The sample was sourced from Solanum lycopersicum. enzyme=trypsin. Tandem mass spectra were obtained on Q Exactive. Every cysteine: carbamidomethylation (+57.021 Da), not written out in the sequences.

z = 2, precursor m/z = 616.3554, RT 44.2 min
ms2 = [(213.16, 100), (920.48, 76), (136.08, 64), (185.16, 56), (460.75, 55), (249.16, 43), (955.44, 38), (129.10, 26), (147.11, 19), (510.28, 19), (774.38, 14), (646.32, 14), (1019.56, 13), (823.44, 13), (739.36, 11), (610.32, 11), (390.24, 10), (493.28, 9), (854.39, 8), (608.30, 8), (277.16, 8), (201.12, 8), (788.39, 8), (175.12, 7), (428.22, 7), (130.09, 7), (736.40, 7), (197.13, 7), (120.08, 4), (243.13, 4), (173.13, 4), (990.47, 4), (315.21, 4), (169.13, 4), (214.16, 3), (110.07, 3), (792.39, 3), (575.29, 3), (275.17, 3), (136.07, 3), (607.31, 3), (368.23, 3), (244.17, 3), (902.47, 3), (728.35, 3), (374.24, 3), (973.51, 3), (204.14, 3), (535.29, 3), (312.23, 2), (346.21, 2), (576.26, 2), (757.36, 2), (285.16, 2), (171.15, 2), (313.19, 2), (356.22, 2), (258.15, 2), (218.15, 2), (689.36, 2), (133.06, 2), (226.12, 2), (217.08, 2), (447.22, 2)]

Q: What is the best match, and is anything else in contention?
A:
1) IVVPSKDFAQK, very strong, 99%

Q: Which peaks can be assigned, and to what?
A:
  213.16 b2
  920.48 y8
  185.16 a2
  460.75 y8^2+
  129.10 y1-H2O
  147.11 y1
  510.28 y9^2+
  646.32 internal-PSKDFA
  1019.56 y9
  823.44 y7
  493.28 y4
  608.30 y5
  428.22 internal-PSKD
  130.09 y1-NH3
  736.40 y6
  197.13 internal-VP
  120.08 imm. F
  169.13 internal-VP-CO
  275.17 y2
  902.47 y8-H2O
  312.23 b3
  346.21 y3
  313.19 internal-PSK
  258.15 y2-NH3

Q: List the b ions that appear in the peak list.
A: b2 and b3.